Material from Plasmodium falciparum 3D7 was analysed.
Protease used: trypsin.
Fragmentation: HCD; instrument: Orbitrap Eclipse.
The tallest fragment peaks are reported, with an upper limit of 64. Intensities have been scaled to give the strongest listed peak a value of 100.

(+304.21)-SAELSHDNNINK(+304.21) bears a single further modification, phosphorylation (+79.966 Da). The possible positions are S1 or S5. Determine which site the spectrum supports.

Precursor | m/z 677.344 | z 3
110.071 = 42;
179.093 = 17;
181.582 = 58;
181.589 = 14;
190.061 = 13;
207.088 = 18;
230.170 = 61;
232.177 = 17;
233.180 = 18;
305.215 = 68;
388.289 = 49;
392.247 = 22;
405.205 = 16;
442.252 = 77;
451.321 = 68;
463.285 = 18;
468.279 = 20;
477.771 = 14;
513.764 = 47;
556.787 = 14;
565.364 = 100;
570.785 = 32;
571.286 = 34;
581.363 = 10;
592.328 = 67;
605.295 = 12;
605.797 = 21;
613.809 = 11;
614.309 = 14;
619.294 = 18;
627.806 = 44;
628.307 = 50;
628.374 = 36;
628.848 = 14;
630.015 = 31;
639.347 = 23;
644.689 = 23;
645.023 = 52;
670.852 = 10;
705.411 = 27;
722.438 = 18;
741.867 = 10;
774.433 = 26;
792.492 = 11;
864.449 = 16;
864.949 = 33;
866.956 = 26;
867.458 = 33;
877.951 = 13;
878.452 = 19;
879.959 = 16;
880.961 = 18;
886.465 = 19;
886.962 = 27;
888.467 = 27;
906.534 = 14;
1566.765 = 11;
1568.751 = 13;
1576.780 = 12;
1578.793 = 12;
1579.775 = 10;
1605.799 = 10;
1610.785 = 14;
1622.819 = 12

The modification is placed on S5, which gives (+304.21)-SAELS(+79.97)HDNNINK(+304.21). b1 at 392.247, b3 at 592.328 and b4 at 705.411 can be explained by S5 but not by S1.

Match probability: 0.99
Explained peaks: y1 (451.32); y2 (565.36); y4 (792.49); y5 (906.53); b1 (392.25); b2 (463.29); b3 (592.33); b4 (705.41); b5-H3PO4 (774.43); b7-H3PO4++ (513.76); b8-H3PO4++ (570.79); b9-H3PO4++ (627.81); precursor-H3PO4+++ (644.69); imm. H (110.07); whole tag (305.22); b8-H3PO4++ iso1 (571.29); b9-H3PO4++ iso1 (628.31); precursor-H3PO4+++ iso1 (645.02)